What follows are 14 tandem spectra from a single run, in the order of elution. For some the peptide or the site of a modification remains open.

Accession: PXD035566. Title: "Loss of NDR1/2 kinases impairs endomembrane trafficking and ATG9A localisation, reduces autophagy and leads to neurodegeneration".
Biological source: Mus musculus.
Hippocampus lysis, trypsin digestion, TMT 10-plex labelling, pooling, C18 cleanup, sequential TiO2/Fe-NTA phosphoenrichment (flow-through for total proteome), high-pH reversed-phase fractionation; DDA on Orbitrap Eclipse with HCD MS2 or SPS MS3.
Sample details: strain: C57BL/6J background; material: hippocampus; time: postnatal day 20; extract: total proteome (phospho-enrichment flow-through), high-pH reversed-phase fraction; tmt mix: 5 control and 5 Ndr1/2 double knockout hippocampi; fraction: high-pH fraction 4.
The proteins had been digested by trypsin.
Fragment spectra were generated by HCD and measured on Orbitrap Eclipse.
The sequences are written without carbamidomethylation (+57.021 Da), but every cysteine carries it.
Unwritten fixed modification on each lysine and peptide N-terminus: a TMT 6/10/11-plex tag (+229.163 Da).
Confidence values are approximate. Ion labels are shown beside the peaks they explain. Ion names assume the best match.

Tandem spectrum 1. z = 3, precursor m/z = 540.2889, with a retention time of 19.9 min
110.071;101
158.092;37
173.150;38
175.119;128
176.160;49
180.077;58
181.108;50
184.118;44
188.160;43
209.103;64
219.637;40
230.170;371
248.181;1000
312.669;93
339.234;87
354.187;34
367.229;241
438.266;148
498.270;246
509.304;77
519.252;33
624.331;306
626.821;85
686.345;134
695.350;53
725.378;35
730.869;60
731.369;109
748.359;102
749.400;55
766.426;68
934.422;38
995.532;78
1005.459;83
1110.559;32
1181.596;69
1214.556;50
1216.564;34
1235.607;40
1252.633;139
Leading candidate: no peptide assigned
Observed mass: 1617.845 Da

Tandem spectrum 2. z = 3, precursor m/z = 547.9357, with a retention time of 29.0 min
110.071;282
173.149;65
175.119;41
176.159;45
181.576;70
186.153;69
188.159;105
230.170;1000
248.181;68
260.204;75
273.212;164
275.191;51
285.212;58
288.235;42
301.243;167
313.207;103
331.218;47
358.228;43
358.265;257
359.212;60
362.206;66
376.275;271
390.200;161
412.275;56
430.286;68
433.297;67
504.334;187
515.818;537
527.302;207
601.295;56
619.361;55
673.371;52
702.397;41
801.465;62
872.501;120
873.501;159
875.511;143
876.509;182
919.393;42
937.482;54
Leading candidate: unassigned
Observed mass: 1640.785 Da

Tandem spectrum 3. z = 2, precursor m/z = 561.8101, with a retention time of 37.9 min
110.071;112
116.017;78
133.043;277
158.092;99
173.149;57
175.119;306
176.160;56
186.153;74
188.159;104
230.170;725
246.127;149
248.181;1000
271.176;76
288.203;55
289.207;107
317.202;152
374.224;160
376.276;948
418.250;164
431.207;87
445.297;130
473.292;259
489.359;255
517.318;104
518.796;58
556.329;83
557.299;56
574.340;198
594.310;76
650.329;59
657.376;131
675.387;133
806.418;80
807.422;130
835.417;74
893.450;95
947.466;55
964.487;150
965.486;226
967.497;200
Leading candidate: no peptide assigned
Observed mass: 1121.606 Da

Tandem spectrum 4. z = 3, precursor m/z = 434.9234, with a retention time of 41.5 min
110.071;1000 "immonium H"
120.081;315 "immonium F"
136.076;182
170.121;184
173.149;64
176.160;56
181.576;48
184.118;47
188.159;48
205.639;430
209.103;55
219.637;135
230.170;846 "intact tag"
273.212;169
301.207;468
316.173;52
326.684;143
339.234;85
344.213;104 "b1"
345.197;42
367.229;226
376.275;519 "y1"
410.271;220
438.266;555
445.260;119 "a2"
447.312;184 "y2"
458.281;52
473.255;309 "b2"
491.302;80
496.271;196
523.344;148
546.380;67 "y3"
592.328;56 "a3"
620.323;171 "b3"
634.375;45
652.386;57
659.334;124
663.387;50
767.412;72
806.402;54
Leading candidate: NEFHVAK (0.80); alternatively none of these (0.20)
Observed mass: 1301.748 Da

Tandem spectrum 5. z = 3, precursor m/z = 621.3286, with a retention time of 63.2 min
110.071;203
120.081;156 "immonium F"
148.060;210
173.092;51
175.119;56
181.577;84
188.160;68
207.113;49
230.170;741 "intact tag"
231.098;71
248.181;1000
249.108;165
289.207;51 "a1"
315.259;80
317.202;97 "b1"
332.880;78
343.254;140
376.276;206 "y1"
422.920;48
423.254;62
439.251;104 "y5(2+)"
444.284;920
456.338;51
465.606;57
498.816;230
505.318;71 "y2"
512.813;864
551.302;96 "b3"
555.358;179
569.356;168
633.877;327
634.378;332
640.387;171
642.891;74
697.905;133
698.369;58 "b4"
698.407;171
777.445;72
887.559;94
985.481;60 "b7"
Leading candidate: SFSFTADSEREK (0.90)
Matched intensity: 21% | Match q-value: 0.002 | Source protein: Arf-GAP with Rho-GAP domain, ANK repeat and PH domain-containing protein 2 (Arap2, Q8BZ05) | Organism: Mus musculus | Observed mass: 1860.964 Da

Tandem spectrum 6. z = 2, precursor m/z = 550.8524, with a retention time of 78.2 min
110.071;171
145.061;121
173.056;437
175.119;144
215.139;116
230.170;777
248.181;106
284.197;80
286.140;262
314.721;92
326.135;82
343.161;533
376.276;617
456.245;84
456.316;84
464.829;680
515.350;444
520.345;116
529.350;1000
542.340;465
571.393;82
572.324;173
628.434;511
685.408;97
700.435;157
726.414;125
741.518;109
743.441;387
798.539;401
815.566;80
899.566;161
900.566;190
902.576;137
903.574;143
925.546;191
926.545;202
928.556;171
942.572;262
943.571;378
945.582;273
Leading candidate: no confident match
Observed mass: 1099.690 Da

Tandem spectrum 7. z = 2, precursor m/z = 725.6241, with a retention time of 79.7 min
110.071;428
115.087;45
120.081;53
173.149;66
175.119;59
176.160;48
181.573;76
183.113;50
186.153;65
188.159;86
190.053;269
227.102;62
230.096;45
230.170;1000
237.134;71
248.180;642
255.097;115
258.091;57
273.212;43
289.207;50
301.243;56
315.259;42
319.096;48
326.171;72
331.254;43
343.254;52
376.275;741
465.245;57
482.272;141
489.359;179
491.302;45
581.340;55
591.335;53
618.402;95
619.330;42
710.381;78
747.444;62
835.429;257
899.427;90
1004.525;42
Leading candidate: unassigned
Observed mass: 1449.234 Da

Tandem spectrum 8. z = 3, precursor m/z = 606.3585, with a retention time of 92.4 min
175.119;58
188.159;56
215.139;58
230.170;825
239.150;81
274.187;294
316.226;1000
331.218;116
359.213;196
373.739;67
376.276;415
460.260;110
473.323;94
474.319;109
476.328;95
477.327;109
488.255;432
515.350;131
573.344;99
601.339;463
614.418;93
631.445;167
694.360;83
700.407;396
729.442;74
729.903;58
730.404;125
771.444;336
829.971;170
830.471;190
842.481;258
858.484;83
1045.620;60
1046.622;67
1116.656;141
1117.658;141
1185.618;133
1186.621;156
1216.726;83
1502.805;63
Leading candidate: no peptide assigned
Observed mass: 1816.054 Da
Some peaks fit a peptide that may have been co-isolated: EELVAAVEDVRK, charge 3, m/z 606.02; its peaks: y1 376.276, b2 488.255, b3 601.339, y3 631.445, b4 700.407, b5 771.444, b6 842.481, y7 1045.620, y8 1116.656, b9 1185.618

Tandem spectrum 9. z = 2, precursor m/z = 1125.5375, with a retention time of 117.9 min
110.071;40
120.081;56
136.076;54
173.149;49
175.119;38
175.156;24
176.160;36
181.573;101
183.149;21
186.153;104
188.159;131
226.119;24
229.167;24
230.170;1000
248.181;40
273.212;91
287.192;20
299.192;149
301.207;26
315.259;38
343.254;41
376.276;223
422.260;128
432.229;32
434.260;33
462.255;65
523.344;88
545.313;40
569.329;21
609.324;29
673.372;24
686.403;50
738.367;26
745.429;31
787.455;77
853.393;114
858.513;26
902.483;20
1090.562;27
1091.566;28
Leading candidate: not identified
Observed mass: 2249.060 Da

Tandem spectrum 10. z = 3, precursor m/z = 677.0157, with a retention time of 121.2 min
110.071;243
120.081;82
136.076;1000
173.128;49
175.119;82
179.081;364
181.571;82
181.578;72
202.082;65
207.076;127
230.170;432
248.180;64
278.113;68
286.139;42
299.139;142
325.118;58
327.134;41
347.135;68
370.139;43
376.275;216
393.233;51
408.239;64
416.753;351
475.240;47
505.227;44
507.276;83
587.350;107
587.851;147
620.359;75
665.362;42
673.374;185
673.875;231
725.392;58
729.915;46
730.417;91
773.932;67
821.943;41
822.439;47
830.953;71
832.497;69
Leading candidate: no confident match
Observed mass: 2028.025 Da

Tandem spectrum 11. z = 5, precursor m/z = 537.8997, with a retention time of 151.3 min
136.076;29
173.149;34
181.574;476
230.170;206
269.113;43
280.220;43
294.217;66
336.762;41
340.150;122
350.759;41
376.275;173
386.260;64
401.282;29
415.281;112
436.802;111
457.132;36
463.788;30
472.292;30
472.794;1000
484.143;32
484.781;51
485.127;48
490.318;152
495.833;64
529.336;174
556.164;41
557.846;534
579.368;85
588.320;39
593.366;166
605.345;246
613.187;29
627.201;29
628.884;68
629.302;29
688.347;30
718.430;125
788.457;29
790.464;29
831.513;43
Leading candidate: no confident match
Observed mass: 2684.462 Da

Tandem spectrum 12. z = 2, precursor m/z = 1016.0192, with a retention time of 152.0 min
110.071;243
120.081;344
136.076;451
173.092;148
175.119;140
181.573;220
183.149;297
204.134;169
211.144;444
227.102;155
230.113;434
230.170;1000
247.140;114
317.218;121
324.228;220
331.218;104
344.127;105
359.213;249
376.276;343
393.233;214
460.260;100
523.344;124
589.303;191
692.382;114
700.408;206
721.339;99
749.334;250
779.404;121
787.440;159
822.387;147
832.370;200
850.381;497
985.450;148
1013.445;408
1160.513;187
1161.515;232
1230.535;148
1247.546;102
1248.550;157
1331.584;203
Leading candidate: no peptide assigned
Observed mass: 2030.024 Da

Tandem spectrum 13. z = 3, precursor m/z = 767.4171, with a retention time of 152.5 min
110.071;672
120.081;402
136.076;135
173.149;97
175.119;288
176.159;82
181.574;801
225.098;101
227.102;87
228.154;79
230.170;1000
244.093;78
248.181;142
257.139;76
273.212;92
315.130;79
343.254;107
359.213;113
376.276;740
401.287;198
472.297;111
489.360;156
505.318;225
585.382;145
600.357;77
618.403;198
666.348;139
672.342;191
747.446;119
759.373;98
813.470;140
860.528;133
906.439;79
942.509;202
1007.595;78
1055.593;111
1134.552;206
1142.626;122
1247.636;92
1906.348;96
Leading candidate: no peptide assigned
Observed mass: 2299.229 Da

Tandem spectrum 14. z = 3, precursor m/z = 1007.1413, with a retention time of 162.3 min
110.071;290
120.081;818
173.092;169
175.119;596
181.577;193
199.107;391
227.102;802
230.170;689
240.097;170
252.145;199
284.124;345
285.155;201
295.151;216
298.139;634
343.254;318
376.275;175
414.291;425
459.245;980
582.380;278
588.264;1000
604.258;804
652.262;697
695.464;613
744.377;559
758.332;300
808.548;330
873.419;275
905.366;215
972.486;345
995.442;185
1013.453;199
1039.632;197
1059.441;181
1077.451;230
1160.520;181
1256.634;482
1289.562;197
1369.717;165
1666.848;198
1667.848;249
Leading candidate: not identified
Observed mass: 3018.402 Da